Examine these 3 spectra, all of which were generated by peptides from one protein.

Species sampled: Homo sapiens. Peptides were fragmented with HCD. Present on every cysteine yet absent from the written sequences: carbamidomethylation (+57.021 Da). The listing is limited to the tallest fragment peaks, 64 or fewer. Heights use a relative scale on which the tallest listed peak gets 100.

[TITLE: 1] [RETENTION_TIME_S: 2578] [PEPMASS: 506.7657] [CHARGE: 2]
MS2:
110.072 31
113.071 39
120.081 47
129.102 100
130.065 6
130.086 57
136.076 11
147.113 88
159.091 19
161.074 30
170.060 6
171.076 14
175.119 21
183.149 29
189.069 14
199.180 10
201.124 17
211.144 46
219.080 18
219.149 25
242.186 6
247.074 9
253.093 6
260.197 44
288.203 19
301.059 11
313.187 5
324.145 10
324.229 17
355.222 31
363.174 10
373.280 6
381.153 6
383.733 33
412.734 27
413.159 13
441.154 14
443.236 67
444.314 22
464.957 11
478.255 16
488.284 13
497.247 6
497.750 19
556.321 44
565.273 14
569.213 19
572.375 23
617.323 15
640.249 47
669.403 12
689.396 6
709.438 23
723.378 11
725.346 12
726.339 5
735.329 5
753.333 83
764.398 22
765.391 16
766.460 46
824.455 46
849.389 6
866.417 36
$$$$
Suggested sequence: GMDHQALLK (confident, 99%)
Peak identities:
ion	m/z
immonium H	110.072
y1-18	129.102
y1-17	130.086
y1	147.113
a2	161.074
b2	189.069
internal MD-28	219.080
y2-18	242.186
internal MD	247.074
internal DH	253.093
y2	260.197
internal QAL	313.187
y6^2	355.222
y3	373.280
internal DHQ	381.153
y7^2	412.734
a4	413.159
b4	441.154
y4	444.314
y8^2	478.255
b5	569.213
y5	572.375
b6	640.249
y6	709.438
b7-18	735.329
b7	753.333
y7	824.455
b8-17	849.389
b8	866.417

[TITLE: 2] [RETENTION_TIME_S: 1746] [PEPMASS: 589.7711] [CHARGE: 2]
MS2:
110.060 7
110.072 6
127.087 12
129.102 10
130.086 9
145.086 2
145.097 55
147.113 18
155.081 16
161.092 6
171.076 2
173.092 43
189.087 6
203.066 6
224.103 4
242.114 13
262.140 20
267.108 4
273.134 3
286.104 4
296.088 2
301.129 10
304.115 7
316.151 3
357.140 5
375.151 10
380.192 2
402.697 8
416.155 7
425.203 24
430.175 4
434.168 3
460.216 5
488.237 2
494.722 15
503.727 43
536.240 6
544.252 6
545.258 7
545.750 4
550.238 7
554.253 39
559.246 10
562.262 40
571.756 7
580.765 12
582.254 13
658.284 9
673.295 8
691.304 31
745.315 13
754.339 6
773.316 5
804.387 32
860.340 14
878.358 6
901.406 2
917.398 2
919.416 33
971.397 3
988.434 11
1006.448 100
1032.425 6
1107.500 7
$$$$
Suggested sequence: ATSDLEHYDK (confident, 99%)
Peak identities:
ion	m/z
immonium H	110.072
y1-18	129.102
y1-17	130.086
a2	145.097
y1	147.113
b2-18	155.081
internal TS-28	161.092
internal TS-18	171.076
b2	173.092
internal TS	189.087
internal SD	203.066
b3-18	242.114
y2	262.140
internal EH	267.108
internal HY-28	273.134
internal TSD-18	286.104
internal HY	301.129
internal TSD	304.115
internal SDL	316.151
b4-18	357.140
b4	375.151
internal LEH	380.192
y6^2	402.697
internal HYD	416.155
y3	425.203
internal EHY	430.175
y7^2	460.216
b5	488.237
y8-18^2	494.722
y8^2	503.727
y4-18	544.252
y9^2	554.253
y4	562.262
p-18^2	580.765
y5-18	673.295
y5	691.304
b7	754.339
y6	804.387
y7-18	901.406
b8	917.398
y7	919.416
y8-18	988.434
y8	1006.448
b9	1032.425
y9	1107.500

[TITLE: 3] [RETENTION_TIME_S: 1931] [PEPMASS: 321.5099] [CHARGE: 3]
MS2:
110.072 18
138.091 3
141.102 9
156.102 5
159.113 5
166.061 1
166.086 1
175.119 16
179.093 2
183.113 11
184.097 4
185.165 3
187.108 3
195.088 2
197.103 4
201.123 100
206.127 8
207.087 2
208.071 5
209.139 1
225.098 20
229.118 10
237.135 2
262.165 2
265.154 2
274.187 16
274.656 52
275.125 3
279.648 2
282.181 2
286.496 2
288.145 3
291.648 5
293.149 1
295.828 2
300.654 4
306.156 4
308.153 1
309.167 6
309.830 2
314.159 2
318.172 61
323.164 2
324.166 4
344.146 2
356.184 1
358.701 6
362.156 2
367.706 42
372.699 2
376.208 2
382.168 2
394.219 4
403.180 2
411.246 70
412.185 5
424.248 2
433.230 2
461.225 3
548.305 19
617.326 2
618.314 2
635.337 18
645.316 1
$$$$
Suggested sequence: DLVSHHVR (confident, 99%)
Peak identities:
ion	m/z
immonium H	110.072
internal VS-28	159.113
y1	175.119
internal VS	187.108
internal SH-28	197.103
a2	201.123
y3^2	206.127
internal SH-18	207.087
internal HV-28	209.139
internal SH	225.098
b2	229.118
internal HV	237.135
y2	274.187
y4^2	274.656
internal HH	275.125
internal VSH-18	306.156
y5-18^2	309.167
y5^2	318.172
internal VSH	324.166
internal SHH-18	344.146
y6-18^2	358.701
internal SHH	362.156
y6^2	367.706
y3-17	394.219
y3	411.246
y7^2	424.248
internal VSHH	461.225
y4	548.305
y5-18	617.326
y5-17	618.314
y5	635.337

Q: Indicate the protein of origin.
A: Nucleobindin-2 (NUCB2, P80303).

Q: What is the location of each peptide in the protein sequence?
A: DLVSHHVR (93-100), GMDHQALLK (129-137), ATSDLEHYDK (162-171).

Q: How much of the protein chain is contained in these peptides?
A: The protein has 420 residues and they cover 27 of them (6%).